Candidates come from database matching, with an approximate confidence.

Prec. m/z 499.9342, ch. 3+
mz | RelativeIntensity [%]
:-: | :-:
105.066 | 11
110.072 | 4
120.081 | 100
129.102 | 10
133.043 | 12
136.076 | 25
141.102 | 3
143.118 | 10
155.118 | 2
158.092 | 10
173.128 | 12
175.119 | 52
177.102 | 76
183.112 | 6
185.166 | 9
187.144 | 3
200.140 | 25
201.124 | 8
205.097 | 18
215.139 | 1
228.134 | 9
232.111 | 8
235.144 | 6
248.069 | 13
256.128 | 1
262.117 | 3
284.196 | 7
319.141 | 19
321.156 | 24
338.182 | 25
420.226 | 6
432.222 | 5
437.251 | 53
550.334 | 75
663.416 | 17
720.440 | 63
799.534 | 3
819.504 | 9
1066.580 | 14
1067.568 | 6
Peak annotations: y(1) +R at 175.12, y(2) +Y at 338.18, y(3) +V at 437.25, y(4) +I at 550.33, y(5) +I at 663.42, y(6) +G at 720.44, y(7) +V at 819.50, y(9) +SC(cam) at 1066.58, b(2) +GF at 205.10, b(3) +N at 319.14, b(4) +I at 432.22, y(1)-NH3 at 158.09, y(2)-NH3 at 321.16, y(3)-NH3 at 420.23, a(2) at 177.10, int(IS-CO) at 173.13, int(IS-H2O) at 183.11, int(NI-CO) at 200.14, int(IS) at 201.12, int(NI) at 228.13, int(SC(cam)) at 248.07, int(FN) at 262.12, int(GII) at 284.20, imm F at 120.08, imm C(cam) at 133.04, imm Y at 136.08
Possible peptides:
1) GFNISC(cam)VGIIVYR - 99%
Mods: carbamidomethylation on C6
Bond coverage: 10 of 12
Protein: ADP,ATP carrier protein 1, mitochondrial (AAC1, P31167)
Protein positions: 251-263
Observed mass: 1496.781 Da
Residues the ladder does not order: G1-F2, S5-C6

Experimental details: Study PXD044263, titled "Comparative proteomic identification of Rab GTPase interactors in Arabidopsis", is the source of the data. Sample from Arabidopsis thaliana. Sample details: strain: Col-0; material: roots; treatment: naphthyl acetic acid; dose: 5 µM; time: 3 days after treatment (17 days growth); medium: 0.3x Murashige and Skoog, 1% sucrose, liquid; extract: anti-GFP co-immunoprecipitation of crosslinked microsomes. Digestion protease: trypsin. These spectra were measured on Q Exactive.